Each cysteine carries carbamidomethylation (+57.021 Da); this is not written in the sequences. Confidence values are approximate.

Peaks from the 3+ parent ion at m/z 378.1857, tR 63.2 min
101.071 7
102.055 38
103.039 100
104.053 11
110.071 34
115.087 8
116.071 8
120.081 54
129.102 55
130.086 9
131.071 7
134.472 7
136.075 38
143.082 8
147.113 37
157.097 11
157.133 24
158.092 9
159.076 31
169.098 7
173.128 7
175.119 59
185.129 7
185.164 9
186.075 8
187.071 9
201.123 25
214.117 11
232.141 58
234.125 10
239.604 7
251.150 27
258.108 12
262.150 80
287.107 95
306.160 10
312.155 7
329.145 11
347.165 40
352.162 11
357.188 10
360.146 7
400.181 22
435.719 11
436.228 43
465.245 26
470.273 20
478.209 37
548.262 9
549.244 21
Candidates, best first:
1. DAAAALAAMN(deam)GR (prob. 99%)
Modifications: deamidation on N10; Elemental formula: C45H77N15O17S; Error: +0.9 ppm; Matched intensity: 28%; Backbone bonds with an ion: 9 of 11; From protein: Nucleolysin TIAR (TIAL1, Q01085); Location: 60-71; Observed mass: 1131.535 Da
Marked peaks:
175.119 → y1+
232.141 → y2+
347.165 → y3+
478.209 → y4+
239.604 → y4++
549.244 → y5+
187.071 → b2+
258.108 → b3+
329.145 → b4+
400.181 → b5+
158.092 → y1-NH3+
159.076 → a2+
214.117 → AAA internal
104.053 → imm(M)

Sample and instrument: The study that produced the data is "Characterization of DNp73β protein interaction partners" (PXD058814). Sample source (organism): Homo sapiens. Sample details: strain: Saos-2; material: cells; genotype: adenoviral overexpression of DNp73beta; extract: co-immunoprecipitate. Proteolytic enzyme: trypsin. Tandem mass spectra were obtained on Q Exactive HF by means of HCD fragmentation.